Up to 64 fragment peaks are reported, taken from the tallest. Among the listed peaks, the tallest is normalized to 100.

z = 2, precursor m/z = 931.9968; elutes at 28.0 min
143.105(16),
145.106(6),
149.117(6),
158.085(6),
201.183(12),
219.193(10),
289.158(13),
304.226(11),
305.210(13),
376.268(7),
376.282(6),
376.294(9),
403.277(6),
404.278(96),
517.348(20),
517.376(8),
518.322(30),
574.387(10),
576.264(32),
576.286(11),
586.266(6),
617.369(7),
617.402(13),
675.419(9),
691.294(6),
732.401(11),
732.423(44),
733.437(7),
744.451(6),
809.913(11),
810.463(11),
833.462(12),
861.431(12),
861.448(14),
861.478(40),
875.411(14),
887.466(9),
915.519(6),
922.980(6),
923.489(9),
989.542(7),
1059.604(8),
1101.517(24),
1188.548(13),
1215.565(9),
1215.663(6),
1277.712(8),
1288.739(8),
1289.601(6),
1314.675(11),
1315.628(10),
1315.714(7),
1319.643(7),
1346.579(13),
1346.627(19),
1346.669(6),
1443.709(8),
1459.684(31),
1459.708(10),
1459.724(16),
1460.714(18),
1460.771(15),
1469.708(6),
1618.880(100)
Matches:
#1 (+304.21)-VLGTSPEAIDSAENR, confident
PTMs: an iTRAQ 8-plex tag on the N-terminus
Formula: C71[13C]7H131N22[15N]O29
Calculated mass: 1861.9688 Da
Explained intensity: 30%
Source protein: Dihydroorotase (CAD, A0ABI7X9Q7)
Observed mass: 1861.979 Da
Peak assignments:
289.158,y2
376.282,a1
404.278,b1
574.387,b3
576.264,y5
586.266,y11-NH3++
691.294,y6
744.451,b5-H2O
875.411,y8
922.980,prec-H2O++
923.489,prec-NH3++
1059.604,b8
1101.517,y10
1188.548,y11
1289.601,y12
1346.627,y13
1459.708,y14

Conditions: The sample material stems from Felis catus. The sample: time: 7 days post-infection. Digestion protease: trypsin. The data come from TripleTOF 5600.